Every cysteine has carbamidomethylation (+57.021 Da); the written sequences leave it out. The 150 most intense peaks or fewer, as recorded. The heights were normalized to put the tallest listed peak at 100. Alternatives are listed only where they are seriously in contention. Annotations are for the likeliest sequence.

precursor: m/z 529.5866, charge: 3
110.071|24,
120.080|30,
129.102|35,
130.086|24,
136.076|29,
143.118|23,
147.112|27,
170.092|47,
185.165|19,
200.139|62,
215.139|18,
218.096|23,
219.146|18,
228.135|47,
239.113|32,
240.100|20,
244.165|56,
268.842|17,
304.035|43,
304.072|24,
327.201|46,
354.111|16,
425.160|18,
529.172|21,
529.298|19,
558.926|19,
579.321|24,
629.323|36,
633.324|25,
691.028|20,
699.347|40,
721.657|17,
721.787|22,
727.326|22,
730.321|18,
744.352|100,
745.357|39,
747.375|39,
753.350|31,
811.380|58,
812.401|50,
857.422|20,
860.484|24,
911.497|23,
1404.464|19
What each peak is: 147.112 [y1], 244.165 [y2], 629.323 [y5], 744.352 [y6], 857.422 [y7], 228.135 [b2], 327.201 [b3], 730.321 [b6], 129.102 [y1-H2O], 130.086 [y1-NH3], 727.326 [y6-NH3], 200.139 [a2], 745.357 [y6 13C]
Peptide matches:
1. NLVENCLDEQQPK (high, 99%)
Modifications: only the fixed ones
Formula: C65H107N19O25S
Monoisotopic mass: 1585.7406 Da
Source protein: 14-3-3 protein (TGME49_263090, A0A125YLJ4)
Observed mass: 1585.738 Da

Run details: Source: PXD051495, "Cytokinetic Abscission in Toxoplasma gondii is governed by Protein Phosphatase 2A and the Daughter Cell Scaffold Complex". Species of origin: Toxoplasma gondii. Proteolytic enzyme: trypsin. The experiment used Q Exactive HF as its mass spectrometer.